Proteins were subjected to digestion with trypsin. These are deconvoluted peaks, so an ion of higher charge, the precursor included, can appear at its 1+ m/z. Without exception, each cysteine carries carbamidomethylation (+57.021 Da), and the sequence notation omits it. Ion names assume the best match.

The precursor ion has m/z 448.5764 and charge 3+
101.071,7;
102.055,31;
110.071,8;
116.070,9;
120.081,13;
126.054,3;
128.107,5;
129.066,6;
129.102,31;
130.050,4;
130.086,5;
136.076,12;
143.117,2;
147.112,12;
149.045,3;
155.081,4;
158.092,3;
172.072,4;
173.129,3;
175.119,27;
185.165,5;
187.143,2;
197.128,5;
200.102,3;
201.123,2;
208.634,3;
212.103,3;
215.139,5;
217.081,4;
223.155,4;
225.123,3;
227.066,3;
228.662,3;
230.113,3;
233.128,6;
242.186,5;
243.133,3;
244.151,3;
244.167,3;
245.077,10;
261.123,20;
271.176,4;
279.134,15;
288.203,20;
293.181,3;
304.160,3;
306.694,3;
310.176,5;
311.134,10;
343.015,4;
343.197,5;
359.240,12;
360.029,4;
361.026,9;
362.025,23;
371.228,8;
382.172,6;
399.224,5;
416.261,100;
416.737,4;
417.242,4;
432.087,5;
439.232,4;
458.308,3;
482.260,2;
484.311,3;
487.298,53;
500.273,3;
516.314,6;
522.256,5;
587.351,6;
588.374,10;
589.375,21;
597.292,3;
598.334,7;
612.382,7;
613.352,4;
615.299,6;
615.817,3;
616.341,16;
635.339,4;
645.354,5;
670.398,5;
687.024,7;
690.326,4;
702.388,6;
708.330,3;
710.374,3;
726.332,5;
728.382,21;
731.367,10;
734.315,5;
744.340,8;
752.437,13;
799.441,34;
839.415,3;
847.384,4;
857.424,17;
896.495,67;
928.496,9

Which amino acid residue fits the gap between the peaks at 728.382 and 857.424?
The peaks are 129.042 apart, matching glutamate (E) with residue mass 129.043.

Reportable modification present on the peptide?
No modification to report.

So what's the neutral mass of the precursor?
The m/z less the proton mass (1.00728), all multiplied by 3, is 1342.707 Da.

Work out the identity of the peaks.
175.119 (y1), 288.203 (y2), 359.240 (y3), 416.261 (y4), 208.634 (y4^2), 487.298 (y5), 244.151 (y5^2), 616.341 (y6), 731.367 (y7), 615.817 (y11^2), 242.186 (b2), 371.228 (b3), 484.311 (b4), 613.352 (b5), 728.382 (b6), 857.424 (b7), 158.092 (y1-NH3), 271.176 (y2-NH3), 598.334 (y6-H2O), 710.374 (b6-H2O), 839.415 (b7-H2O), 200.102 (internal-AGA), 500.273 (internal-KEIE), 102.055 (immonium E)

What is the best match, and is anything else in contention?
LKEIEDEAGALR, probability 99%

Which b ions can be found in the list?
b2, b3, b4, b5, b6 and b7.

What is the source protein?
Polyadenylate-binding protein 2-like (LOC104215858, A0A1U7VQB0, Nicotiana sylvestris), residues 56 to 67 (other genes whose proteins hold it: 1).

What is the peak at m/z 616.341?
The peak at m/z 616.341 belongs to y6, i.e. the last 6 residues (EAGALR), charge 1+.